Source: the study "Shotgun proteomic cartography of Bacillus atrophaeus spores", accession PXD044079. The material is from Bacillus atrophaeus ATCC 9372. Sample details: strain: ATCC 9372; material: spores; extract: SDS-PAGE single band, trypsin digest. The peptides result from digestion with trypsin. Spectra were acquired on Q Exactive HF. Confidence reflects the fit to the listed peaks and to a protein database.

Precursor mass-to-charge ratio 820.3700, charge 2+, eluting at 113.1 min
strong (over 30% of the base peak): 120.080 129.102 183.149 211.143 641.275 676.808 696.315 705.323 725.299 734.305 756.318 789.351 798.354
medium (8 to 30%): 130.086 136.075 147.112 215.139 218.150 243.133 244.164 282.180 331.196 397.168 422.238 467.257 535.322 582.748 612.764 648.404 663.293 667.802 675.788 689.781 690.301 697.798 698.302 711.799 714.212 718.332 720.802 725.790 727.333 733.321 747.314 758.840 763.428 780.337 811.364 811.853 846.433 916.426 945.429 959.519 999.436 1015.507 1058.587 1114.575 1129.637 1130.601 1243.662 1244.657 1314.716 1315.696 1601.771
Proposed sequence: ADTPFYSGDLLGFAK with a calcium ion in place of two protons (+37.947 Da) (unlocalised)
Probability correct: 0.90
Alternative assignments: none
Source protein: Spore coat protein F (BATR1942_18365, A0ABN3ZF13)
Protein positions: 79-93
Measured neutral mass: 1638.725 Da
Fragment matches:
  120.080 imm. F
  129.102 y1-18
  130.086 y1-17
  136.075 imm. Y
  147.112 y1
  218.150 y2
  422.238 y4
  535.322 y5
  648.404 y6
  667.802 y12-18^2
  676.808 y12^2
  718.332 y13-18^2
  727.333 y13^2
  811.364 precursor-18^2
  811.853 precursor-17^2
  945.429 y9